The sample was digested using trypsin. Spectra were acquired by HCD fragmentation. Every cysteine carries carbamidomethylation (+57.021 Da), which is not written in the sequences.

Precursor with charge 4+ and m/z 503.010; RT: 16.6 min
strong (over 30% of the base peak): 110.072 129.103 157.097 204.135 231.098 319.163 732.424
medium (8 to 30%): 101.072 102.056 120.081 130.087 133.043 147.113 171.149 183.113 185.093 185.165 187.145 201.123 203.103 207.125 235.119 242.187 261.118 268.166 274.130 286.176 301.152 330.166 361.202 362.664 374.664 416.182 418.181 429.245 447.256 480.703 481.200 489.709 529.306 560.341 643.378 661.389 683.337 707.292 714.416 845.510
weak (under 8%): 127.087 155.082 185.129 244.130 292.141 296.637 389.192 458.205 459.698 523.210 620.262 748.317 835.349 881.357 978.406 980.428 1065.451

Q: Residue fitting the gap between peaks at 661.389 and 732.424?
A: The step is 71.035; alanine (A) has residue mass 71.037 and matches it.

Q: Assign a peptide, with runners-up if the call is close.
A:
* SPGPHCAQTEVIATLKN[Deamidated]GK: 99%

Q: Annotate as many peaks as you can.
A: 147.113 y1 | 204.135 y2 | 319.163 y3 | 447.256 y4 | 560.341 y5 | 661.389 y6 | 732.424 y7 | 845.510 y8 | 185.093 b2 | 707.292 b7 | 835.349 b8 | 418.181 b8^2+ | 1065.451 b10 | 129.103 y1-H2O | 130.087 y1-NH3 | 301.152 y3-H2O | 429.245 y4-H2O | 643.378 y6-H2O | 714.416 y7-H2O | 459.698 b9-H2O^2+ | 157.097 a2 | 127.087 PG-CO internal | 155.082 PG internal | 185.129 IA internal | 203.103 TE-CO internal | 207.125 PH-CO internal | 231.098 TE internal | 235.119 PH internal | 242.187 LK internal | 244.130 KN[Deamidated] internal | 268.166 IAT-H2O internal | 286.176 IAT internal | 292.141 GPH internal | 330.166 TEV internal | 389.192 PGPH internal | 620.262 PGPHCA internal | 101.072 Q immonium | 102.056 E immonium | 110.072 H immonium | 133.043 C(cam) immonium